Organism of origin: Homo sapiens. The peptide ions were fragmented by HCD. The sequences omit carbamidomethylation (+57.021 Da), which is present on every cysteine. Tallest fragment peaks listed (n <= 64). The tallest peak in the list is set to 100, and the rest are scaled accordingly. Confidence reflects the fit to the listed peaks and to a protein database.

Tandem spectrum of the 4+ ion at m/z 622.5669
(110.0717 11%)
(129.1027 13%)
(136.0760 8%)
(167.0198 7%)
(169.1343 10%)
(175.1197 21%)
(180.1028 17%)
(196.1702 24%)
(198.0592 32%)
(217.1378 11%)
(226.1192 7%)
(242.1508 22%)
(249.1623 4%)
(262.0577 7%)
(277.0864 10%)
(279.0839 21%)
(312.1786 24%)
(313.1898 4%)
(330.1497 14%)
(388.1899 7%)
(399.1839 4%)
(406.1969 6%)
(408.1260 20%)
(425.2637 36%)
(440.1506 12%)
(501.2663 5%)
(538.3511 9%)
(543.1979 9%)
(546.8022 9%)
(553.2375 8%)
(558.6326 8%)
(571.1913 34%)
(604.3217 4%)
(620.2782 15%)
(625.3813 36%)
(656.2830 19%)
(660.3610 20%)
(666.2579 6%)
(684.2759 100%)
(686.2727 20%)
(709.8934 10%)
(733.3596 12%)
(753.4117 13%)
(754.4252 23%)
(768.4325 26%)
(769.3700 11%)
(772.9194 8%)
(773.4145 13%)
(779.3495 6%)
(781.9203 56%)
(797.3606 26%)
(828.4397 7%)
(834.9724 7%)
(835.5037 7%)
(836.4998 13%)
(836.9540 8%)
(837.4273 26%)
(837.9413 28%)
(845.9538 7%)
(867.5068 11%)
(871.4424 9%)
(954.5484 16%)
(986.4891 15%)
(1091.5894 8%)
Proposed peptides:
  M(+15.99)MEYLLQGSVLDHSLESLIHR: more likely than not
  MM(+15.99)EYLLQGSVLDHSLESLIHR: less likely
Positional isomers that this scan does not fully resolve.
Species: Homo sapiens
Precursor neutral mass: 2486.238 Da
Assignments, assuming the first: 175.1197 y1 | 312.1786 y2 | 425.2637 y3 | 538.3511 y4 | 625.3813 y5 | 313.1898 y5^2 | 754.4252 y6 | 867.5068 y7 | 954.5484 y8 | 1091.5894 y9 | 660.3610 y11^2 | 709.8934 y12^2 | 753.4117 y13^2 | 781.9203 y14^2 | 845.9538 y15^2 | 279.0839 b2 | 408.1260 b3 | 571.1913 b4 | 684.2759 b5 | 797.3606 b6 | 772.9194 y14-18^2 | 773.4145 y14-17^2 | 836.9540 y15-18^2 | 620.2782 b5-64 | 666.2579 b5-18 | 733.3596 b6-64 | 779.3495 b6-18 | 543.1979 a4 | 656.2830 a5 | 769.3700 a6 | 242.1508 internal-LQ | 388.1899 internal-EYL-18 | 406.1969 internal-EYL | 110.0717 imm H | 136.0760 imm Y